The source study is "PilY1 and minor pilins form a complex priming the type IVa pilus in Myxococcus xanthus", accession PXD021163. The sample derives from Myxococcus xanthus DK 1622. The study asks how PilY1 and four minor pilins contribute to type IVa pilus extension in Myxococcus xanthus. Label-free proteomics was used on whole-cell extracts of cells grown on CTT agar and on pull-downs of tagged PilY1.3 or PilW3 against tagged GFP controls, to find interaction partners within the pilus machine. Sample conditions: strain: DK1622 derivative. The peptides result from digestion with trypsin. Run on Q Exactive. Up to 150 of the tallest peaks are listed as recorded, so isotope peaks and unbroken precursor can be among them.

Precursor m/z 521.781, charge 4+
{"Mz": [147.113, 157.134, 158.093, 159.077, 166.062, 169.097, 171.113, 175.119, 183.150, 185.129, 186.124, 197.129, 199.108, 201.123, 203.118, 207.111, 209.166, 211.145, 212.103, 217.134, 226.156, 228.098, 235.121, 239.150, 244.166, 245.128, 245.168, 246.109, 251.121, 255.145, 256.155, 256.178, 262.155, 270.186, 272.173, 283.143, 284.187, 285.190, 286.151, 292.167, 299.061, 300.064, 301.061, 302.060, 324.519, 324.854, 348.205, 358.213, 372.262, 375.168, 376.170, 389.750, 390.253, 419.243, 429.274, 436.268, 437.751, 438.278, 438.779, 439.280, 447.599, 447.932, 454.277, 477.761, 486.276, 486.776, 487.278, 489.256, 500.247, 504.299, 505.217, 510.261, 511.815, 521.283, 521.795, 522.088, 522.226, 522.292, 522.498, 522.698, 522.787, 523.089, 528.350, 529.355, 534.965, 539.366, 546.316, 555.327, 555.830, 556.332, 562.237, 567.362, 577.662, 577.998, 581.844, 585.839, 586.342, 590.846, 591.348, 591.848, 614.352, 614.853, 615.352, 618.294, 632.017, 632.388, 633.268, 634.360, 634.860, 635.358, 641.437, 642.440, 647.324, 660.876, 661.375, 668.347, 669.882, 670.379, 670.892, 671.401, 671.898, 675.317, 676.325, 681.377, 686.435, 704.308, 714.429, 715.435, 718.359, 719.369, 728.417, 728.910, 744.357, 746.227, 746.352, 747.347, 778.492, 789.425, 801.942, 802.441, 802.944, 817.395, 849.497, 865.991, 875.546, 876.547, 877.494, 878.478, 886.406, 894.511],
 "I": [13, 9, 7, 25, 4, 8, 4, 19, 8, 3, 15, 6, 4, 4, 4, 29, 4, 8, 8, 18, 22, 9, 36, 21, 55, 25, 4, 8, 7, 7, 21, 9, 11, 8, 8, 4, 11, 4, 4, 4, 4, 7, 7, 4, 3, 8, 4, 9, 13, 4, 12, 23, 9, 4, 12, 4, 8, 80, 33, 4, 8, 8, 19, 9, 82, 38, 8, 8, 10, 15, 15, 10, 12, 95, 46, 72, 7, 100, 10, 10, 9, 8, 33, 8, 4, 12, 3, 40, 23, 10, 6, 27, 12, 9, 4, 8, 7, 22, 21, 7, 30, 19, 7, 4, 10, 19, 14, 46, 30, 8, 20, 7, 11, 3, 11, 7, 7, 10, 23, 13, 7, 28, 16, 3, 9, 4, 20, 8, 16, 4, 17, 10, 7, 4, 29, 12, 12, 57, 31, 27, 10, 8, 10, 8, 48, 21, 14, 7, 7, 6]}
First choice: LPFMEGAASASFPHIGVKPK
Estimated confidence: 99%
Close rivals: none
Molecular formula: C97H150N24O25S; Calculated mass: 2083.0925 Da; Intensity explained: 41%; Cleavages seen: 17 of 19; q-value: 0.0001; From protein: Patatin-like phospholipase family protein (MXAN_3780, Q1D5W1); Protein's organism: Myxococcus xanthus; Precursor neutral mass: 2083.095 Da; Order taken from the database: L1-P2, G16-V17
What each peak is: y1 (147.113), a2 (183.150), b2 (211.145), y2-18 (226.156), SAS-18 internal (228.098), y2 (244.166), y2 isotope (245.168), SAS internal (246.109), GVK internal (285.190), PHI internal (348.205), b3 (358.213), y3 (372.262), PFM internal (376.170), y7(2+) (389.750), y7(2+) isotope (390.253), y8(2+) (438.278), y8(2+) isotope (438.779), y8(2+) 2nd isotope (439.280), b4 (489.256), y9(2+) (511.815), y5 (528.350), y5 isotope (529.355), y10-18(2+) (546.316), y10(2+) (555.327), y10(2+) isotope (555.830), y10(2+) 2nd isotope (556.332), PFMEG internal (562.237), y11-18(2+) (581.844), y11(2+) (590.846), y11(2+) isotope (591.348), y11(2+) 2nd isotope (591.848), b5 (618.294), PHIGVK internal (632.388), PFMEGA internal (633.268), y12(2+) (634.360), y12(2+) isotope (634.860), y12(2+) 2nd isotope (635.358), y6 (641.437), y6 isotope (642.440), a6 (647.324), y13-18(2+) (660.876), y13-17(2+) (661.375), y13(2+) (669.882), y13(2+) isotope (670.379), b6 (675.317), b6 isotope (676.325), a7 (718.359), a7 isotope (719.369), b7 (746.352), y7 (778.492), y16-18(2+) (789.425), b8 (817.395), y8 (875.546), y8 isotope (876.547), b9-18 (886.406)